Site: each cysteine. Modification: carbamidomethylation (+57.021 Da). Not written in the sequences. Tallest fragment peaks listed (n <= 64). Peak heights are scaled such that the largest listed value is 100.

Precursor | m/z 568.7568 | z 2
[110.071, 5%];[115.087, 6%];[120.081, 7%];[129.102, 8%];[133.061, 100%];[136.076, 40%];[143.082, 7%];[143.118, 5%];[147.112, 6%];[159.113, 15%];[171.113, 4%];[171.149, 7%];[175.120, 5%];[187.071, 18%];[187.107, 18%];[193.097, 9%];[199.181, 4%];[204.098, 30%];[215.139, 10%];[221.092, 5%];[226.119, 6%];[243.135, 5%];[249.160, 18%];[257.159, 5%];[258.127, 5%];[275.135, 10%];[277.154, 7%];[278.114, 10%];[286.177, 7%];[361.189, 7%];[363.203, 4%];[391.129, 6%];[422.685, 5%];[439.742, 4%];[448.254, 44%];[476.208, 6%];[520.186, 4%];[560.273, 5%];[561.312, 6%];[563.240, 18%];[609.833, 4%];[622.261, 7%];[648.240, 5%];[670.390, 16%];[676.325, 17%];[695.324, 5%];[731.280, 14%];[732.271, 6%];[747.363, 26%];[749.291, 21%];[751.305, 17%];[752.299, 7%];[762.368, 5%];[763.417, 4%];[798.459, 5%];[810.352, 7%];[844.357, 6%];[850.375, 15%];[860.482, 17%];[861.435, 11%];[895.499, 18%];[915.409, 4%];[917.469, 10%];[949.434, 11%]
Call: AWM(+15.99)DQTIAAN
Confidence: very strong
Runners-up: none
Modifications: oxidation on M3
Mass error: +2.0 ppm
Bonds covered: 7 of 9
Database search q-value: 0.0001
Precursor neutral mass: 1135.499 Da
Order not shown by the fragments: A1-W2, M3-D4
Fragment annotation:
| m/z | ion |
|---|---|
| 133.061 | y1 |
| 187.071 | y2-NH3 |
| 204.098 | y2 |
| 258.127 | b2 |
| 275.135 | y3 |
| 286.177 | internal-TIA |
| 391.129 | internal-M(+15.99)DQ |
| 520.186 | b4 |
| 648.240 | b5 |
| 731.280 | b6-H2O |
| 732.271 | b6-NH3 |
| 749.291 | b6 |
| 915.409 | b8-H2O |

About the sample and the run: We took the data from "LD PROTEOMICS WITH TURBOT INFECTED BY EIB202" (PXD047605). The sample analysed here came from Scophthalmus maximus. Experimental condition: material: liver lipid droplets; time: 48 hours post-injection; treatment: PBS injection (control). Proteins were proteolysed with trypsin. The measurements used Q Exactive HF as the mass spectrometer and HCD for fragmentation.